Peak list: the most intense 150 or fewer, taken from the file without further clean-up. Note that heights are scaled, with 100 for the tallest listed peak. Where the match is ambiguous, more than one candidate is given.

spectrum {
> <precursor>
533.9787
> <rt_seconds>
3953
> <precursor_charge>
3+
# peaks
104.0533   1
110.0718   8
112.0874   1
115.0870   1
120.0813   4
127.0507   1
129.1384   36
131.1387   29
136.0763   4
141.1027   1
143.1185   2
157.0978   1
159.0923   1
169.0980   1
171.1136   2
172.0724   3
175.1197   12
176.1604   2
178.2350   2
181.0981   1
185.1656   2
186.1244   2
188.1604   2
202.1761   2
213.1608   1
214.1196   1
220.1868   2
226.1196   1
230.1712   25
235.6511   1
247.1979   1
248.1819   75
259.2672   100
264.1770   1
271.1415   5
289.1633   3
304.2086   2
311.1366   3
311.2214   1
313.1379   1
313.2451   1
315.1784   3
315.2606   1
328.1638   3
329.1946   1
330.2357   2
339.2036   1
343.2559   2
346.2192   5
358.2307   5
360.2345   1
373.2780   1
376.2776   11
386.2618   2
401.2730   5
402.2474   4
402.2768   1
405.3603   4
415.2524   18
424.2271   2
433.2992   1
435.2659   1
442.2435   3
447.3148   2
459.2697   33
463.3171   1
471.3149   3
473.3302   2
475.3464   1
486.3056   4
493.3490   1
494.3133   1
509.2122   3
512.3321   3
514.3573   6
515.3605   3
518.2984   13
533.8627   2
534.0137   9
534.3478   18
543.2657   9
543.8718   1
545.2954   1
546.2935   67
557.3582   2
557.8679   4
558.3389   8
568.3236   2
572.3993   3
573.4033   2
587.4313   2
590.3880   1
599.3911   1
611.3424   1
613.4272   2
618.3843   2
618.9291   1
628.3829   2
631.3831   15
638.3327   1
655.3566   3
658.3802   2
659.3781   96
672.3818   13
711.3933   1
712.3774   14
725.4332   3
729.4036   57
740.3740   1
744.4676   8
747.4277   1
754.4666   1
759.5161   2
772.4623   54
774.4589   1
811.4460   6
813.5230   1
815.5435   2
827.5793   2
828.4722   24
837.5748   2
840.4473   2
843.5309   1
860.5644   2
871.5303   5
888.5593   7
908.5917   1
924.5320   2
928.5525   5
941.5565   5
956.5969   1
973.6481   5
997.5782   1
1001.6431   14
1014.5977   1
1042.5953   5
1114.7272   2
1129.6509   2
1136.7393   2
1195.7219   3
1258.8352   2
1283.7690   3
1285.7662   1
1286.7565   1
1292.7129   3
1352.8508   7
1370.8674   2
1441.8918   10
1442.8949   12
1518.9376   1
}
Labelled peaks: y1 +R (175.1197) | y2 +N (289.1633) | y3 +I (402.2474) | y4 +G (459.2697) | y5 +V (558.3389) | y6 +N (672.3818) | y7 +G (729.4036) | y8 +V (828.4722) | y9 +L (941.5565) | b1 +(tmt)-Q (358.2307) | b2 +G (415.2524) | b3 +M (546.2935) | b4 +L (659.3781) | b5 +L (772.4623) | b6 +V (871.5303) | b7 +G (928.5525) | b8 +N (1042.5953) | y4-NH3 (442.2435) | y6-NH3 (655.3566) | y7-NH3 (712.3774) | y8-NH3 (811.4460) | y9-NH3 (924.5320) | a1 (330.2357) | a3 (518.2984) | a4 (631.3831) | a5 (744.4676) | a6 (843.5309) | a8 (1014.5977) | internal-GI-CO (143.1185) | internal-VG (157.0978) | internal-GI (171.1136) | internal-GN (172.0724) | internal-LV-CO (185.1656) | internal-NV-CO (186.1244) | internal-LV (213.1608) | internal-NV (214.1196) | internal-VGN (271.1415) | internal-GNVG (328.1638) | immonium M (104.0533) | immonium R-NH3 (112.0874) | cleaved tag (230.1712) | reporter ion (129.1384) | reporter ion (131.1387)
Suggested sequence: (tmt)-QGMLLVGNVGINR, probability 0.99
Chemical formula: C66[13C]4H123N20[15N]O19S
Precursor error: +0.8 ppm
Precursor neutral mass: 1598.914 Da
Order taken from the database: none

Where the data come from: Organism: Bacillus subtilis PY79. The sample: strain: PY79; material: mature spores; extract: high pH reversed-phase peptide fraction; fraction: 8. The protease here was trypsin. The instrument used was Orbitrap Fusion.